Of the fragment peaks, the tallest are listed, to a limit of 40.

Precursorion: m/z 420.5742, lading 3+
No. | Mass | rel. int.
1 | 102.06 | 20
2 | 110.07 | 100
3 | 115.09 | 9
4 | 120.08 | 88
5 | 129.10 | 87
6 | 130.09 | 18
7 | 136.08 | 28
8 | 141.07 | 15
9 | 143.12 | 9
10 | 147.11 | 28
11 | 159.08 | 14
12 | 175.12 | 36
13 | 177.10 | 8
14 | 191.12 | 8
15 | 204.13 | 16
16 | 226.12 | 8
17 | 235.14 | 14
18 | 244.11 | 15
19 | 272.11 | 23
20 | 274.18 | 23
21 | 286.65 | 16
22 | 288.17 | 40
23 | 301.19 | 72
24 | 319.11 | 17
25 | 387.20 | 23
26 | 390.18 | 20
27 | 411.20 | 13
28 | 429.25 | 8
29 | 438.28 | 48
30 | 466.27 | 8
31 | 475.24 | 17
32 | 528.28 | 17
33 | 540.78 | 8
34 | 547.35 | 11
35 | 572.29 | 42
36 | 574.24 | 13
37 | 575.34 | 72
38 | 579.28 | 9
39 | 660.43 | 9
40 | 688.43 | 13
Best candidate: RPIAHLPC[Propionamide]PGK [0.90]
Calculated monoisotopic mass: 1258.6968 Da | Precursor mass error: +3.1 ppm | Species: Homo sapiens | Precursor neutral mass: 1258.701 Da
Peak annotations:
- 110.07: immonium H
- 129.10: y1-H2O
- 130.09: y1-NH3
- 147.11: y1
- 175.12: b3-H2O²⁺
- 204.13: y2
- 244.11: internal-PC[Propionamide]-CO
- 272.11: internal-PC[Propionamide]
- 286.65: y5²⁺
- 288.17: b5²⁺
- 301.19: y3
- 438.28: b4
- 475.24: y4
- 547.35: a5
- 572.29: y5
- 575.34: b5
- 660.43: a6
- 688.43: b6

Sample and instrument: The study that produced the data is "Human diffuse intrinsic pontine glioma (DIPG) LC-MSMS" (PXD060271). Organism: Homo sapiens. Recorded for this sample: material: cells; extract: anti-Flag immunoprecipitation. Protein cleavage by trypsin. Spectra were acquired by HCD fragmentation; the instrument was Q Exactive HF.